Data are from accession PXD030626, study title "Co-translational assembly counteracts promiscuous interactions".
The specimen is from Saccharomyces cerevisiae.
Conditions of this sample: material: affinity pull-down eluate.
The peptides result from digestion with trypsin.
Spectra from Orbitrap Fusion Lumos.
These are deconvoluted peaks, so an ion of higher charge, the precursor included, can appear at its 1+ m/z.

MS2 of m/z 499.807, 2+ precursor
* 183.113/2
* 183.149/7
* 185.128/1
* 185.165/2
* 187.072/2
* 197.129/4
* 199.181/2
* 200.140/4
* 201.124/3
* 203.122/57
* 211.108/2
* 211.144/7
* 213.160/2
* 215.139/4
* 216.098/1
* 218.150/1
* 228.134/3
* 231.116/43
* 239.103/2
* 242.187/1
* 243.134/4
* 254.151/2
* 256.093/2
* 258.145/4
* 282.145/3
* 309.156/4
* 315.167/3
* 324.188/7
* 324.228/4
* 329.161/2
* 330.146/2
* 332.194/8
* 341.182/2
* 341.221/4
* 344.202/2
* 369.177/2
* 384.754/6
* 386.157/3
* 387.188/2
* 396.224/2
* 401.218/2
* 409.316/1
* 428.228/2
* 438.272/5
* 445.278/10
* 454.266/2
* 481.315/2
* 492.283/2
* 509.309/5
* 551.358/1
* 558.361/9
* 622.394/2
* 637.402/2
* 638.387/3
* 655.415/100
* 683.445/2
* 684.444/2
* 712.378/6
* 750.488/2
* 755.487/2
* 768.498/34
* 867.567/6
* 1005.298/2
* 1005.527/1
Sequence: MVLPLLNAK, 0.99
Modifications: none | Molecular formula: C46H83N11O11S | Share of listed intensity explained: 77% | Cleavages seen: 7 of 8 | Source protein: Cell morphogenesis protein PAG1 (TAO3, P40468) | Residues: 1164-1172 | Taxon: Saccharomyces cerevisiae | Measured neutral mass: 997.599 Da | Order taken from the database: A8-K9
Ion assignments:
| m/z | ion |
|---|---|
| 183.15 | int(LP-CO) |
| 185.17 | int(VL-CO) |
| 200.14 | y2-H2O |
| 201.12 | y2-NH3 |
| 203.12 | a2 |
| 211.14 | int(LP) |
| 213.16 | int(VL) |
| 218.15 | y2 |
| 228.13 | int(LN) |
| 231.12 | b2 |
| 315.17 | y3-NH3 |
| 324.23 | int(LPL) |
| 332.19 | y3 |
| 341.22 | int(LLN) |
| 344.20 | b3 |
| 384.75 | y7 2+ |
| 438.27 | int(PLLN) |
| 445.28 | y4 |
| 509.31 | int(PLLNA) |
| 558.36 | y5 |
| 638.39 | y6-NH3 |
| 655.42 | y6 |
| 768.50 | y7 |
| 867.57 | y8 |